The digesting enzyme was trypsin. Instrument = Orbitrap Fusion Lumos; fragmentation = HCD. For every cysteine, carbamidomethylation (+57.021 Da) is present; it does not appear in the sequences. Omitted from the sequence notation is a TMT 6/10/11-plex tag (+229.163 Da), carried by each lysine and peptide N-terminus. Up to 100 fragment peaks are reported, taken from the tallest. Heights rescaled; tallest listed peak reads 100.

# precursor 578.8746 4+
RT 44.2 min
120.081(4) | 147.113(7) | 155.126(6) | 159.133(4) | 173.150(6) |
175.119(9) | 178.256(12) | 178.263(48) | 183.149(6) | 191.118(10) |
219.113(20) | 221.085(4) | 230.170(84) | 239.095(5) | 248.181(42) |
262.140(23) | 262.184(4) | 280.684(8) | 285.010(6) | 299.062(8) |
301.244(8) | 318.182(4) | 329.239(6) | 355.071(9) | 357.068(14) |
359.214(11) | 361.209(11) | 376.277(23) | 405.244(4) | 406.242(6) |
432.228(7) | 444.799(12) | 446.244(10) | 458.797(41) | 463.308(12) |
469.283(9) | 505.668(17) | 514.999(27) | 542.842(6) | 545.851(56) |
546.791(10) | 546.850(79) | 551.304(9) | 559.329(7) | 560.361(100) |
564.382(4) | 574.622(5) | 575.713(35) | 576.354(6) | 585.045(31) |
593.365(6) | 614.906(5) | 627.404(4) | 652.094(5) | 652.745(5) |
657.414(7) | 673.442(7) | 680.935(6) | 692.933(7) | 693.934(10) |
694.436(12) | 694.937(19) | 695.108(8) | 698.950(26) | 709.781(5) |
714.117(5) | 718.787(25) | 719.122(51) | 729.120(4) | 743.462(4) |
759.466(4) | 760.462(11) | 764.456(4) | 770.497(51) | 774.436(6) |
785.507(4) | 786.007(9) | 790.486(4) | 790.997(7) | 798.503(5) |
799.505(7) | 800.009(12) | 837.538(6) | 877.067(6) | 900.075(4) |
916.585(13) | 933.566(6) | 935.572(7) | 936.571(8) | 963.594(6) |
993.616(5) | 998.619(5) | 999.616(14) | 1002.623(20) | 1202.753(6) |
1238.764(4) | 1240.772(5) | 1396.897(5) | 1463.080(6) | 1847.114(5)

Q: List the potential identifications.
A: ESLKPATKPLPSK (99%)

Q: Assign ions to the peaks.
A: 560.361 -> y3+, 230.170 -> intact tag, 770.497 -> y5+, 458.797 -> b4++, 585.045 -> b10+++, 514.999 -> b8+++, 698.950 -> y9++, 376.277 -> y1+, 916.585 -> b4+, 463.308 -> y2+, 359.214 -> b1+, 446.244 -> b2+, 280.684 -> y3++, 673.442 -> y4+, 559.329 -> b3+, 542.842 -> b6++, 837.538 -> internal-PATKPL, 877.067 -> b10++, 593.365 -> b7++, 652.094 -> y12+++, 1396.897 -> y9+, 614.906 -> y7++, 574.622 -> p-NH3++++, 627.404 -> internal-KPAT, 564.382 -> y6++

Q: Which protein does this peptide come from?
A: Microtubule-associated protein 1B isoform X2 (Map1b, A0A9J7GQS9), residues 580 to 592 (shared; other genes: 1).

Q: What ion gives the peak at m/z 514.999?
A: m/z 514.999 is due to b8+++, that is, the first 8 residues (ESLKPATK), charge 3+.

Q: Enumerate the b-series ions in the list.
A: b1, b2, b3, b4, b6, b7, b8 and b10.